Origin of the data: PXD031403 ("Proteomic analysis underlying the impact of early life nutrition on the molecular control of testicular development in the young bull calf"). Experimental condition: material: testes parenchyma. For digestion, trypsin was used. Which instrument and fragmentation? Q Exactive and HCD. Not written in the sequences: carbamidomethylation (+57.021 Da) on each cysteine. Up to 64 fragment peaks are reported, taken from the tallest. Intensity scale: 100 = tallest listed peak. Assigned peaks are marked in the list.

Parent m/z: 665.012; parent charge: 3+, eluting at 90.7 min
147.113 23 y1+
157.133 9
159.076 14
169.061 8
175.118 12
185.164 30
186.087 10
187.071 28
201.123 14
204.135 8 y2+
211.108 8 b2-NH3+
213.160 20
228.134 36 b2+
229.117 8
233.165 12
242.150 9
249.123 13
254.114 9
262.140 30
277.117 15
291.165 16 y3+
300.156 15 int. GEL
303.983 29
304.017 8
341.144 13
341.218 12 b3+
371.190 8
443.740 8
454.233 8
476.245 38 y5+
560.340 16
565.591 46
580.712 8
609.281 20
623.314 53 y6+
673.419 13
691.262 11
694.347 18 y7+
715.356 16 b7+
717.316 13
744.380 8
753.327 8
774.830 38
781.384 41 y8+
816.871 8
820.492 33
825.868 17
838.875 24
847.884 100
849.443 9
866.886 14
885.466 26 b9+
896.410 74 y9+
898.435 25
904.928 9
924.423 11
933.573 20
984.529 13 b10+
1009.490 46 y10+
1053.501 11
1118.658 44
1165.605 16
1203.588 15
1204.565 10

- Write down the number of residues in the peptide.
  The peptide has 20 residues.

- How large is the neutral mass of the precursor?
  In daltons, 1992.014, from (m/z − 1.00728) × 3.

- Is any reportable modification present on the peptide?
  No.

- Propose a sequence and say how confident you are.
  VQLSTGELGVIDSAFGQSGK (confidence 99%)

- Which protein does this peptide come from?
  Selenocysteine-specific elongation factor (EEFSEC, A0AAA9TPD5), residues 502 to 521.

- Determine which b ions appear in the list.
  b2, b3, b7, b9 and b10.

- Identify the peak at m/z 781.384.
  Identity of m/z 781.384: y8+ - the last 8 residues (SAFGQSGK), charge 1+.